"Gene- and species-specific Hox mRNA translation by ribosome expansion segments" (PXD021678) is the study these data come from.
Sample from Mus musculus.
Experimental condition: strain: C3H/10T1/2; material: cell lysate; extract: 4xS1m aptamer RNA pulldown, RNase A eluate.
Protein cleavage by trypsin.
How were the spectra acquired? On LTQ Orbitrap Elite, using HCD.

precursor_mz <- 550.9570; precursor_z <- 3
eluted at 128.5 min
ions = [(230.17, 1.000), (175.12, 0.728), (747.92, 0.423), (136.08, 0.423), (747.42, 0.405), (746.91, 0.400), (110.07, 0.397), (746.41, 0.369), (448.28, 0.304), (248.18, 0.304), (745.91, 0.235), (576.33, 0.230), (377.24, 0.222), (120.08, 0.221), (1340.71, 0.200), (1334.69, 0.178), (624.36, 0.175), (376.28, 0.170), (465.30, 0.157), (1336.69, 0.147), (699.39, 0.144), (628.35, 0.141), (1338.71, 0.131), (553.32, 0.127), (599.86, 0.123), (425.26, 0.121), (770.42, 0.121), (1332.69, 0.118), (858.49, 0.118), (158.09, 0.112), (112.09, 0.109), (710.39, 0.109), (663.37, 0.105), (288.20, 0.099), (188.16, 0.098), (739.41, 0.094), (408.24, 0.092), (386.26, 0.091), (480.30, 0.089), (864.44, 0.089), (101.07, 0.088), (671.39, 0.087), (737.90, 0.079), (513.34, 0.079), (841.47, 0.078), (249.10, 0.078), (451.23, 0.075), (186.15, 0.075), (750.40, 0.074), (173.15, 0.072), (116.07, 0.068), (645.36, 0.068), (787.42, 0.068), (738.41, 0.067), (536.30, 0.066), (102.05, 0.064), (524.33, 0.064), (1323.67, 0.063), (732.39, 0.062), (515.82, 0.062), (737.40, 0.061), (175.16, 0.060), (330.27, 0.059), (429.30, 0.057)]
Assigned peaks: whole tag at 230.17; y1 at 175.12; Y immonium at 136.08; H immonium at 110.07; b2 at 448.28; b3 at 576.33; b1 at 377.24; F immonium at 120.08; y5 at 624.36; y4 at 553.32; y3 at 425.26; y1-NH3 at 158.09; R-NH3 immonium at 112.09; b4 at 663.37; y2 at 288.20; y3-NH3 at 408.24; b6 at 864.44; Q immonium at 101.07; y7++ at 451.23; b5 at 750.40; b4-H2O at 645.36; y6 at 787.42; y4-NH3 at 536.30; b5-H2O at 732.39
Candidate: [TMT6plex]-FAQSSNYAQHLR
Certainty: confident, 99%
Other candidates: none in contention
PTMs: a TMT 6/10/11-plex tag on the N-terminus
Precursor mass error: +0.9 ppm
Bonds covered: 11 of 11
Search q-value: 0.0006
Protein: Zinc finger protein 771 (Znf771, Q8BJ90)
Species: Mus musculus
Neutral mass: 1649.849 Da
Order taken from the database: none